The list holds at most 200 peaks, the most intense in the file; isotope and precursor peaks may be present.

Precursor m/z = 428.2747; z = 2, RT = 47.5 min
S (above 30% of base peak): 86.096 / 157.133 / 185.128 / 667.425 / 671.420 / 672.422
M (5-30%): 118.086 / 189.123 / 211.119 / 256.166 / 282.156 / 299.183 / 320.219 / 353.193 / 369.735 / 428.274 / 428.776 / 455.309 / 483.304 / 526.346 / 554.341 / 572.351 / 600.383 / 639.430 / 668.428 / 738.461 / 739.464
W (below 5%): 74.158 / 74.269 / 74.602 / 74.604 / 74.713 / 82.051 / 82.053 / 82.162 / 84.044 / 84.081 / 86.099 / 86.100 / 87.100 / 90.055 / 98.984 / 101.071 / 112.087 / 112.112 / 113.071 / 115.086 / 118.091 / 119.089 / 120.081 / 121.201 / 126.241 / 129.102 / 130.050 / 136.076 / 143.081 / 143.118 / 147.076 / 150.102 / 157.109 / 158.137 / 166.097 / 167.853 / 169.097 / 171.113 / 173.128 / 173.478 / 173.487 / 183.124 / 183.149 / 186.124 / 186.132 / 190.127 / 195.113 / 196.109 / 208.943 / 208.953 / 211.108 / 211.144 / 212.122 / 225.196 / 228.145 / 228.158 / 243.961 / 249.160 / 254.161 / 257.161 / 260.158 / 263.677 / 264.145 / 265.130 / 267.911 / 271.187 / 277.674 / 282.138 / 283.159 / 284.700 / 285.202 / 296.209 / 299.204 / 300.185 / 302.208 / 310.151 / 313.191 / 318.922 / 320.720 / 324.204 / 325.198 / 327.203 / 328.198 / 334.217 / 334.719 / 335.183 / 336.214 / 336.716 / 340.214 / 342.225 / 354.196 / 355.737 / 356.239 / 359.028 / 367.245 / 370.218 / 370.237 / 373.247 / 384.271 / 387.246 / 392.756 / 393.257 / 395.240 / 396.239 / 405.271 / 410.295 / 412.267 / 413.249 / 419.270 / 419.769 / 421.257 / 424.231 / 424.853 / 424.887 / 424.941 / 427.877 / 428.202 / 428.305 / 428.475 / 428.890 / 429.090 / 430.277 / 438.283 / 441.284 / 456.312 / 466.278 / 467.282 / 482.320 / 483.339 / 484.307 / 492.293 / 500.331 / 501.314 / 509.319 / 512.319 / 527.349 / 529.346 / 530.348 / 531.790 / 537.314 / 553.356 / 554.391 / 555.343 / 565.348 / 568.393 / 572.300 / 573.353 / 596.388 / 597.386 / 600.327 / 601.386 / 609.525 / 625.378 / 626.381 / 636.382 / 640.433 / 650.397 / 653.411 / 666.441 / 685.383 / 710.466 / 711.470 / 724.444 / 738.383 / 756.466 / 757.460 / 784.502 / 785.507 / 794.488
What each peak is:
  86.10 imm(L/I)
  87.10 imm(L/I) isotope
  112.09 imm(R-NH3)
  115.09 int AA-CO
  118.09 y1
  119.09 y1 isotope
  143.08 int AA
  157.13 a2
  158.14 a2 isotope
  171.11 y2-H2O
  185.13 b2
  186.13 b2 isotope
  189.12 y2
  190.13 y2 isotope
  228.15 int AR
  256.17 b3
  277.67 b6++
  299.18 int AAR
  300.19 int AAR isotope
  302.21 y3
  327.20 b4
  334.22 b7++
  334.72 b7++ isotope
  336.21 y7++
  336.72 y7++ isotope
  369.74 b8++
  370.22 int AARA
  370.24 b8++ isotope
  373.25 y4
  392.76 y8++
  393.26 y8++ isotope
  412.27 int LAAR
  419.27 parent-H2O++
  419.77 parent-H2O++ isotope
  428.27 parent++
  428.78 parent++ isotope
  455.31 a5
  456.31 a5 isotope
  466.28 b5-NH3
  467.28 b5-NH3 isotope
  483.30 b5
  484.31 b5 isotope
  512.32 y5-NH3
  526.35 a6
  527.35 a6 isotope
  529.35 y5
  530.35 y5 isotope
  537.31 b6-NH3
  554.34 b6
  555.34 b6 isotope
  600.38 y6
  601.39 y6 isotope
  639.43 a7
  640.43 a7 isotope
  650.40 b7-NH3
  667.43 b7
  668.43 b7 isotope
  671.42 y7
  672.42 y7 isotope
  710.47 a8
  711.47 a8 isotope
  738.46 b8
  739.46 b8 isotope
  784.50 y8
  785.51 y8 isotope
Best hit: ALAARAIAV [99%]
Mods: none | Chemical formula: C38H70N12O10 | Theoretical neutral mass: 854.5338 Da | Precursor mass error: +1.2 ppm | Matched intensity: 82% | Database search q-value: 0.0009 | Protein match: AT-rich interactive domain-containing protein 1B (ARID1B, Q8NFD5) | Taxon: Homo sapiens | Precursor neutral mass: 854.535 Da | Residues the ladder does not order: none

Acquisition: Material from Homo sapiens was analysed. Sample conditions: run type: fraction series; strain: SK-N-MC expressing HLA-A*02:01; material: cells; health: Ewing sarcoma; treatment: interferon gamma; dose: 100 IU/mL; time: 24 h; extract: HLA class I peptides (bb7.2 immunoprecipitation); fraction: 6. The peptides were analyzed without enzymatic digestion. Measured on Orbitrap Fusion (HCD).